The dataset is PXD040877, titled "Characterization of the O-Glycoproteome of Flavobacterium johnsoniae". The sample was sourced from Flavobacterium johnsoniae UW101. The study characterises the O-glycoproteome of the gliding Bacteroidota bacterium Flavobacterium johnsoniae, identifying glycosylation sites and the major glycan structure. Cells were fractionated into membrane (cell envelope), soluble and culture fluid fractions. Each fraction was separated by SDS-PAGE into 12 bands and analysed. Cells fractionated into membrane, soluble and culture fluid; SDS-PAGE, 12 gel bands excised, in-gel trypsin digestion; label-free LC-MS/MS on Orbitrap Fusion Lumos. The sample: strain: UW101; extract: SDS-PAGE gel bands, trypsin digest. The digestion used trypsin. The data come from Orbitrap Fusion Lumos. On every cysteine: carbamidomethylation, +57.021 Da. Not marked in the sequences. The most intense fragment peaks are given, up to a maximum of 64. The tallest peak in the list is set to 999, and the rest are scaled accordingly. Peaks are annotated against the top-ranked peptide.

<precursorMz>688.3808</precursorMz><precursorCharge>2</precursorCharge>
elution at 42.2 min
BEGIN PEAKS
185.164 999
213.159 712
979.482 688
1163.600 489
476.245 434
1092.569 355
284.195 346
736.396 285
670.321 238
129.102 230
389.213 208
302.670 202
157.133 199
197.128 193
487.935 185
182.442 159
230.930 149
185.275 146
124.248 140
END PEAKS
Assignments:
| m/z | ion |
|---|---|
| 185.164 | a2 |
| 213.159 | b2 |
| 979.482 | y9 |
| 1163.600 | y11 |
| 476.245 | y5 |
| 1092.569 | y10 |
| 284.195 | b3 |
| 736.396 | y7 |
| 129.102 | y1-18 |
| 389.213 | y4 |
Putative peptide: IVAIENFISANGK
Match probability: 0.99
Modifications: none
Molecular formula: C62H102N16O19
Calculated mass: 1374.7507 Da
Bond coverage: 6 of 12
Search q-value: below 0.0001
From protein: Secretion protein HlyD family protein (Fjoh_3960, A5FCU9)
Taxon: Flavobacterium johnsoniae
Order not fixed by the main ion series: I1-V2, E5-N6, F7-I8, A10-K13